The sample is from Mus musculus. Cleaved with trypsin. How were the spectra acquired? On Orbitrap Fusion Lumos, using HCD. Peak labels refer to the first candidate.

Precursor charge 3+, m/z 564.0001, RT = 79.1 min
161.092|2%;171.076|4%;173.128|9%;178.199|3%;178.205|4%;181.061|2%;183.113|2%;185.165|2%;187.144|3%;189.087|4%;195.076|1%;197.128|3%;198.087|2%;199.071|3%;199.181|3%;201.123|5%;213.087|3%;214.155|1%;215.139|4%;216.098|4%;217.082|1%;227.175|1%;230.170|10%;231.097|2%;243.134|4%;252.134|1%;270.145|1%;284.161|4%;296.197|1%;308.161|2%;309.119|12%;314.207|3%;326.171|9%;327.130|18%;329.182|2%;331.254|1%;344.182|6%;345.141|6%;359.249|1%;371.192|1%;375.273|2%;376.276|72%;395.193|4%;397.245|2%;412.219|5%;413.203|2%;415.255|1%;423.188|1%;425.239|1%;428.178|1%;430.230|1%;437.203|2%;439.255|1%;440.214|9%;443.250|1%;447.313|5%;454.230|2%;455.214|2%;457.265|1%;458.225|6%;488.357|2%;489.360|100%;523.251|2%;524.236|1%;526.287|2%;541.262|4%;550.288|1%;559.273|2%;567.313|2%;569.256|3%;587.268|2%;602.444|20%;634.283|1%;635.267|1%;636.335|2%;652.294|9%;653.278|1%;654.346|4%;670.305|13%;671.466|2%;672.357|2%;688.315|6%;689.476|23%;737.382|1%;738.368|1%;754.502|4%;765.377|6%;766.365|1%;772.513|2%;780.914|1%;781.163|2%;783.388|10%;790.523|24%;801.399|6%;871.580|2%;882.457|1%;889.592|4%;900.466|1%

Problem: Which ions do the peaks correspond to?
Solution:
y1	376.276
y2	489.360
y3	602.444
y4	689.476
y5	790.523
y6	889.592
b2	217.082
b3	345.141
b4	458.225
b5	587.268
b6	688.315
b7	801.399
b8	900.466
y1-NH3	359.249
y4-H2O	671.466
y5-H2O	772.513
y6-H2O	871.580
b2-H2O	199.071
b3-H2O	327.130
b4-H2O	440.214
b5-H2O	569.256
b6-H2O	670.305
b7-H2O	783.388
b8-H2O	882.457
a2	189.087
a4	430.230
a5	559.273
int. VT-CO	173.128
int. VT-H2O	183.113
int. TL-CO	187.144
int. TL-H2O	197.128
int. SQ-H2O	198.087
int. LL-CO	199.181
int. VT	201.123
int. ET-H2O	213.087
int. TL	215.139
int. SQ	216.098
int. LL	227.175
int. ET	231.097
int. IE	243.134
int. TLV-H2O	296.197
int. TLV	314.207
int. IET-H2O	326.171
int. SQI	329.182
int. IET	344.182
int. QIE	371.192
int. TLVT	415.255
int. ETLV	443.250
int. IETL	457.265
intact tag	230.170

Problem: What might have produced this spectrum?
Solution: {"ESQIETLVTSLLK[+229.1629]": "99%"}

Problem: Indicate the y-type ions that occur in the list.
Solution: y1, y2, y3, y4, y5 and y6.

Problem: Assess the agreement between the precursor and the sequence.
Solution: From the calculated m/z, 563.9994, an error of +1.3 ppm follows.

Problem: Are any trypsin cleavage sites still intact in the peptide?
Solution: The peptide contains none.